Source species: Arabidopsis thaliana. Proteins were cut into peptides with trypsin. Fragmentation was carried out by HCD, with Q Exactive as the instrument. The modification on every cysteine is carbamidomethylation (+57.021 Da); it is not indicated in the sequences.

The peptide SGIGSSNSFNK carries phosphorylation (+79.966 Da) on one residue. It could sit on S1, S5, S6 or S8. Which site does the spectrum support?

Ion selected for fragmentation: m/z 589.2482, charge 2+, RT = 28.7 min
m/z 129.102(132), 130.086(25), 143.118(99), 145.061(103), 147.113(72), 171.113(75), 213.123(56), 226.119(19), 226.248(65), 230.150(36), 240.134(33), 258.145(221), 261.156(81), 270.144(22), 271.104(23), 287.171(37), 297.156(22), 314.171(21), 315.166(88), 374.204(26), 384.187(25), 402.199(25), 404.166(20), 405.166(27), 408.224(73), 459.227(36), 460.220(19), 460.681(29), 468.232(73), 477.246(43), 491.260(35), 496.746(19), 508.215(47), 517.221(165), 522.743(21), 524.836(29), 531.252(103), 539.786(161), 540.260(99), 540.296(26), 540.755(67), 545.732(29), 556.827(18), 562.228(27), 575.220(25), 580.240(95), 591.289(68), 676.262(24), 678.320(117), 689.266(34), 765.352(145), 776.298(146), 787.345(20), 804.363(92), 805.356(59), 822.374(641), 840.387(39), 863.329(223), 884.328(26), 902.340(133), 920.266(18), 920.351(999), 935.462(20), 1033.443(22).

The signal assigned to y4 at 575.220 and y5 at 689.266 is compatible with S8 and not with S6. Judged by b5 at 402.199, y5 at 689.266 and y6 at 776.298, the fit is to S8 and not to S5. Compatible with b3 at 258.145, y7 at 863.329 and y8 at 920.351: S8. Not compatible: S1. It sits on S8: SGIGSSNS(ph)FNK.

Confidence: 0.99
Fragment matches: 920.35: y8, 822.37: y8-H3PO4, 863.33: y7, 258.15: b3, 517.22: y9^2+, 776.30: y6, 765.35: y7-H3PO4, 902.34: y8-H2O, 129.10: y1-H2O, 678.32: y6-H3PO4, 145.06: b2, 540.26: precursor-H3PO4^2+, 143.12: internal-GI-CO, 580.24: precursor-H2O^2+, 315.17: b4, 261.16: y2, 171.11: internal-GI, 408.22: y3, 468.23: y9-H3PO4^2+, 147.11: y1, 591.29: y5-H3PO4, 508.22: y9-H2O^2+, 477.25: y4-H3PO4, 287.17: a4, 230.15: a3, 689.27: y5, 240.13: b3-H2O, 545.73: y10^2+, 460.68: y8^2+, 374.20: a5, 130.09: y1-NH3, 384.19: b5-H2O, 402.20: b5, 575.22: y4, 297.16: b4-H2O, 1033.44: y9, 935.46: y9-H3PO4, 496.75: y10-H3PO4^2+